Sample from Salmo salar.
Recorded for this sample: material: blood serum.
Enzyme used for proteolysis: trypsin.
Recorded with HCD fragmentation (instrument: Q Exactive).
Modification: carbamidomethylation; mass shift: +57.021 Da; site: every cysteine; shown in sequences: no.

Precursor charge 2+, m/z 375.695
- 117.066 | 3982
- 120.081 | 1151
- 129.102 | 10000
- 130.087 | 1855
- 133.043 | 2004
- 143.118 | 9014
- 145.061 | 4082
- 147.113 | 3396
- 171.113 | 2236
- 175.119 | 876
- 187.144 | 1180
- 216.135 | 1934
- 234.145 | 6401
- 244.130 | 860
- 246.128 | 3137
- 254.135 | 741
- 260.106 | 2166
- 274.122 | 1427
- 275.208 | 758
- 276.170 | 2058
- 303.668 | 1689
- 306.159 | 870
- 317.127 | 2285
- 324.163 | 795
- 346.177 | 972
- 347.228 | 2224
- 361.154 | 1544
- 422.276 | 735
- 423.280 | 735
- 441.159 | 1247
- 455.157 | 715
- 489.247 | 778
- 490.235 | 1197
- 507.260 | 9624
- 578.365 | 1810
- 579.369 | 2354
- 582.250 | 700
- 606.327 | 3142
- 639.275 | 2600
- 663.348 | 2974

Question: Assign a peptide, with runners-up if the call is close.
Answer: SGVCLSK, 0.99

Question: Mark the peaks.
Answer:
- 129.102: y1-H2O
- 507.260: y4
- 234.145: y2
- 145.061: b2
- 117.066: a2
- 147.113: y1
- 606.327: y5
- 246.128: int CL-CO
- 663.348: y6
- 317.127: int GVC
- 347.228: y3
- 260.106: int VC
- 133.043: immonium C(cam)
- 216.135: a3
- 130.087: y1-NH3
- 303.668: y5²⁺
- 361.154: int CLS
- 274.122: int CL
- 490.235: y4-NH3
- 244.130: b3
- 489.247: y4-H2O
- 254.135: y4²⁺

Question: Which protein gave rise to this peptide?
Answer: LOW QUALITY PROTEIN: complement factor I (cfi, A0ABM3EF61), residues 358 to 364.

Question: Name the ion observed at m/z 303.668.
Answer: m/z 303.668, ion y5²⁺, the last 5 residues (VCLSK), charge 2+.

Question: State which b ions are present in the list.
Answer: b2 and b3.

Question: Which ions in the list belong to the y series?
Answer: y1, y2, y3, y4, y5 and y6.